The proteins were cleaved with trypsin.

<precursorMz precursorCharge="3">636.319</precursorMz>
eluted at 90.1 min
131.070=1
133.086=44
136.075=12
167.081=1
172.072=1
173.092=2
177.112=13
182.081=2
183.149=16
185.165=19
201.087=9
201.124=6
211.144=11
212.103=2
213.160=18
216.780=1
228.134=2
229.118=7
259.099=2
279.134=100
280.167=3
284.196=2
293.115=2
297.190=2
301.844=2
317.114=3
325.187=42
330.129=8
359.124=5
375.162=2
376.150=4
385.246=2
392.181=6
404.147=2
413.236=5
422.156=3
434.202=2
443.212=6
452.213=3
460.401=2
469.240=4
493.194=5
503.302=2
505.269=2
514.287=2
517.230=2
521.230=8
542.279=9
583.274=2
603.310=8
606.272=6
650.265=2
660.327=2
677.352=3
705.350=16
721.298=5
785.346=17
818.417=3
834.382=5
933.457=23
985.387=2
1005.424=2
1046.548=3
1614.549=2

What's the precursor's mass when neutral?
M = (m/z − 1.00728) × 3 = 1905.935 Da.

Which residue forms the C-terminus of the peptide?
Tyrosine [Y].

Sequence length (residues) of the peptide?
The peptide is 17 residues long.

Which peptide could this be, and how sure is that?
  VLAEEYLDINGSPINPY (99%)

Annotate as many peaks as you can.
y2 (279.134), internal-PIN (325.187), b8 (933.457), a2 (185.165), b2 (213.160), b6 (705.350), internal-PI-CO (183.149), immonium Y (136.075), internal-PI (211.144), b5 (542.279), internal-AE (201.087), y5 (603.310), internal-AEE (330.129), internal-LD (229.118), internal-LD-CO (201.124), internal-YLD (392.181), internal-LAEE (443.212), internal-AEEY (493.194), b4 (413.236), y3-NH3 (376.150), b7 (818.417), b9 (1046.548), internal-EEY (422.156), a6 (677.352), internal-AE-CO (173.092), y1 (182.081), internal-EEY-H2O (404.147), internal-EY (293.115), a4 (385.246), a5 (514.287), internal-IN (228.134), internal-NP (212.103), b3 (284.196), internal-NG (172.072)

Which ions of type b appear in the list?
b2, b3, b4, b5, b6, b7, b8 and b9.